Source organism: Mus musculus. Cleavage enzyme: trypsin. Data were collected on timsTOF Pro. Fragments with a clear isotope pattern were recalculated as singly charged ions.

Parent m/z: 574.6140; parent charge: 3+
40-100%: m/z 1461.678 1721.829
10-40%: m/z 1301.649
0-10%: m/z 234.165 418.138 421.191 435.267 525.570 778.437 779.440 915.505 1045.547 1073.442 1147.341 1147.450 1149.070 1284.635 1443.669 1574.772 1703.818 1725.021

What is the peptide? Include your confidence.
FIC[Carbamidomethyl]EQEHEK[hydroxyisobutyryl]FLR (prob. 0.90)

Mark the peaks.
418.138 (internal C[Carbamidomethyl]EQ); 421.191 (b3); 435.267 (y3); 778.437 (y5); 915.505 (y6); 1073.442 (b8); 1284.635 (y9-NH3); 1301.649 (y9); 1443.669 (y10-H2O); 1461.678 (y10); 1574.772 (y11); 1721.829 (precursor)